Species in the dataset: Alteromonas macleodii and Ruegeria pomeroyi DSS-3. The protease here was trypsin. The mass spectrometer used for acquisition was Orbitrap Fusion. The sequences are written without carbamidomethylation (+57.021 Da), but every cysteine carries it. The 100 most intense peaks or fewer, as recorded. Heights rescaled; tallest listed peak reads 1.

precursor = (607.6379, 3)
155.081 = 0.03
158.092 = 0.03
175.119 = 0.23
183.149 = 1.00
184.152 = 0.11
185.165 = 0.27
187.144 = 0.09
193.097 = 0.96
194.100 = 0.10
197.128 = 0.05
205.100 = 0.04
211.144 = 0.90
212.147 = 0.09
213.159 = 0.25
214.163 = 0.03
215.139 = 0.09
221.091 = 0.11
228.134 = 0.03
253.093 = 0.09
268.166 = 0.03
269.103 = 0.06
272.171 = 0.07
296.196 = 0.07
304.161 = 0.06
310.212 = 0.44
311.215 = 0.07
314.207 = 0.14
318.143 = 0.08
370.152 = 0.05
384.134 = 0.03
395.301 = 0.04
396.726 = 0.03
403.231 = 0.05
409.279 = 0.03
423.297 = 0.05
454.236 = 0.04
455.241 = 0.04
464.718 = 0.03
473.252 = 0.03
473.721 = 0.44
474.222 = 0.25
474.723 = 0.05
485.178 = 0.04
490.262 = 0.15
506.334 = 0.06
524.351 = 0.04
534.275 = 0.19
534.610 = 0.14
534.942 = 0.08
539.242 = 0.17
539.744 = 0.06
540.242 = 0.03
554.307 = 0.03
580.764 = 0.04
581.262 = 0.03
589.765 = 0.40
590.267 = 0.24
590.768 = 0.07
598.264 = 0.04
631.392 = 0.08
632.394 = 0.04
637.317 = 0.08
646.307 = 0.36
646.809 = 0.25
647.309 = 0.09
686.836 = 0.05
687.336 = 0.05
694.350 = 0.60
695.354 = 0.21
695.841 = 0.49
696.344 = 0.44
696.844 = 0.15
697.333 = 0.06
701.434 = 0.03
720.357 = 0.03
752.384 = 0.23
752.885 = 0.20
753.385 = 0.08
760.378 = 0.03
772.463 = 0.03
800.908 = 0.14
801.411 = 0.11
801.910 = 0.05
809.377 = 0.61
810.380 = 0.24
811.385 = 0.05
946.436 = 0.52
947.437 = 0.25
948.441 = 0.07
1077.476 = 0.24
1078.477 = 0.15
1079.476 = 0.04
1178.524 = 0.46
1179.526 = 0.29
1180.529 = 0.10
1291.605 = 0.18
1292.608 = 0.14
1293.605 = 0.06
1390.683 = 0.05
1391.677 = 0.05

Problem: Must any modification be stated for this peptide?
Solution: No, nothing to report.

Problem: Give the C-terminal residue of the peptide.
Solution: Arginine (R).

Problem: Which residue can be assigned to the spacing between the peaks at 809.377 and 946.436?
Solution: A difference of 137.059 is observed; it matches histidine (H), residue mass 137.059.

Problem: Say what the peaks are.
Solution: 175.119: y1 +R | 304.161: y2 +E | 403.231: y3 +V | 490.262: y4 +S | 694.350: y6 +GF | 809.377: y7 +D | 946.436: y8 +H | 473.721: y8 2+ | 1077.476: y9 +M | 539.242: y9 2+ | 1178.524: y10 +T | 589.765: y10 2+ | 1291.605: y11 +I | 646.307: y11 2+ | 1390.683: y12 +V | 695.841: y12 2+ | 752.384: y13 2+ +L | 800.908: y14 2+ +P | 534.275: y14 3+ | 221.091: b2 +GY | 318.143: b3 +P | 158.092: y1-NH3 | 464.718: y8-H2O 2+ | 580.764: y10-H2O 2+ | 686.836: y12-H2O 2+ | 193.097: a2 | 183.149: internal PL-CO | 185.165: internal LV-CO | 187.144: internal IT-CO | 197.128: internal IT-H2O | 211.144: internal PL | 213.159: internal LV | 215.139: internal IT | 253.093: internal HD | 296.196: internal VIT-H2O | 310.212: internal PLV | 314.207: internal VIT | 370.152: internal TMH | 384.134: internal MHD | 423.297: internal PLVI | 485.178: internal TMHD | 184.152: internal PL-CO isotope | 194.100: a2 isotope | 212.147: internal PL isotope | 214.163: internal LV isotope | 311.215: internal PLV isotope | 474.222: y8 2+ isotope | 474.723: y8 2+ 2nd isotope | 534.610: y14 3+ isotope | 534.942: y14 3+ 2nd isotope | 539.744: y9 2+ isotope | 540.242: y9 2+ 2nd isotope | 581.262: y10-H2O 2+ isotope | 590.267: y10 2+ isotope | 590.768: y10 2+ 2nd isotope | 646.809: y11 2+ isotope | 647.309: y11 2+ 2nd isotope | 687.336: y12-H2O 2+ isotope | 695.354: y6 isotope | 696.344: y12 2+ isotope | 696.844: y12 2+ 2nd isotope | 752.885: y13 2+ isotope | 753.385: y13 2+ 2nd isotope | 801.411: y14 2+ isotope | 801.910: y14 2+ 2nd isotope | 810.380: y7 isotope | 811.385: y7 2nd isotope | 947.437: y8 isotope | 948.441: y8 2nd isotope | 1078.477: y9 isotope | 1079.476: y9 2nd isotope | 1179.526: y10 isotope | 1180.529: y10 2nd isotope | 1292.608: y11 isotope | 1293.605: y11 2nd isotope | 1391.677: y12 isotope

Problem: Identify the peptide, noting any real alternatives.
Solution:
#1 GYPLVITMHDGFSVER | near certain